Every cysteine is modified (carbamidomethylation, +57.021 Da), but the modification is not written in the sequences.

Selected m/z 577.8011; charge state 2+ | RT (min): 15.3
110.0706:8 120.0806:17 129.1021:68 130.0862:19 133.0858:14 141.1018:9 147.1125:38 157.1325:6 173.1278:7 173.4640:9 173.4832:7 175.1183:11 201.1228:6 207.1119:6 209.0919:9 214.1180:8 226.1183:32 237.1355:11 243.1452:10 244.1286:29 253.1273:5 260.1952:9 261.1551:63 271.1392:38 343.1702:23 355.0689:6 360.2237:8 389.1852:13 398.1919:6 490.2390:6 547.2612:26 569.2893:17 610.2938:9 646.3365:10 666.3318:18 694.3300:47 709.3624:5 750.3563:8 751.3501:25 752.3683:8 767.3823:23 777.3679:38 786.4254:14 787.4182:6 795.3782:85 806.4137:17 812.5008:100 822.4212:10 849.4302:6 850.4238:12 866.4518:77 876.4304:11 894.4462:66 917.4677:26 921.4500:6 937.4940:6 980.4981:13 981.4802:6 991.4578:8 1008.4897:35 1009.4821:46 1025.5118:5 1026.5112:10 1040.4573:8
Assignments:
147.11	y1
261.16	y2
360.22	y3
343.17	b3
490.24	b4
547.26	b5
694.33	b6
795.38	b7
398.19	b7++
894.45	b8
1008.49	b9
129.10	y1-H2O
130.09	y1-NH3
243.15	y2-H2O
244.13	y2-NH3
777.37	b7-H2O
389.19	b7-H2O++
876.43	b8-H2O
991.46	b9-NH3
666.33	a6
767.38	a7
866.45	a8
980.50	a9
569.29	p-NH3++
173.13	TV-CO internal
201.12	TV internal
214.12	VN internal
120.08	immonium F
Best match: RADFGFTVNK (confidence 99%)
Modified residues: none; Formula: C52H79N15O15; Intensity explained: 60%; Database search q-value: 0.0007; Protein: Sarcosine dehydrogenase, mitochondrial (Sardh, Q99LB7); Species: Mus musculus; Observed mass: 1153.588 Da

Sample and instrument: Sample origin: Mus musculus. The study asks how FBXL6 overexpression in hepatocytes drives hepatocellular carcinoma by profiling ubiquitinated proteins. Liver tissues were compared: normal liver, tumour-adjacent tissue and HCC tumours from Fbxl6 LSL;Alb-Cre and Alb-Cre mice, with two replicates per tissue group. Recorded for this sample: material: liver tissue; health: tumour-adjacent tissue. Protein digestion was performed with trypsin. Data were collected with HCD fragmentation on Orbitrap Fusion.